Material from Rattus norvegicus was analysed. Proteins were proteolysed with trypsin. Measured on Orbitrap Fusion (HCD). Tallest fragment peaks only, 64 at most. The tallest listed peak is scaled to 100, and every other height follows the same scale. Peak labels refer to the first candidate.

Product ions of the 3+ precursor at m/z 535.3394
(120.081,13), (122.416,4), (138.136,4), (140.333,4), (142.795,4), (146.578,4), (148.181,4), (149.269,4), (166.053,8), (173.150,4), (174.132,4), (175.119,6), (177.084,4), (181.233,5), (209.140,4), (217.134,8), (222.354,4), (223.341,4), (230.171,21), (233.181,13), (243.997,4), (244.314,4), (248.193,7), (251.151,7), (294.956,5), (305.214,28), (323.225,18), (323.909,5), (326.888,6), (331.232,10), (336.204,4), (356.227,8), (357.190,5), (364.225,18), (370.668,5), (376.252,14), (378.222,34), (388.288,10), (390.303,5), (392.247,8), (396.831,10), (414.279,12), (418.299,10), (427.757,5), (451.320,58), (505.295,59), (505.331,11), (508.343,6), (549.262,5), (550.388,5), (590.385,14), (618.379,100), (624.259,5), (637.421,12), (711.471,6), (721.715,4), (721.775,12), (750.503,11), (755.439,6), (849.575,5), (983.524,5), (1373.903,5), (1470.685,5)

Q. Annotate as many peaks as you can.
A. 451.320 y1 +K(+304.21), 550.388 y2 +V, 637.421 y3 +S, 750.503 y4 +L, 849.575 y5 +V, 376.252 b1 +(+304.21)-A, 505.295 b2 +E, 618.379 b3 +L, 755.439 b4 +H, 378.222 b4^2+, 427.757 b5^2+ +V, 590.385 a3, 251.151 int(LH), 305.214 cleaved tag

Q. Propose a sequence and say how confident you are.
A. (+304.21)-AELHVLSVK(+304.21) [99%]

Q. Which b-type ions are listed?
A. b1, b2, b3, b4 and b5.

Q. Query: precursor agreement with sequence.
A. theoretical_mz=535.3391; error=+0.6 ppm.

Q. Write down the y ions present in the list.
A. y1, y2, y3, y4 and y5.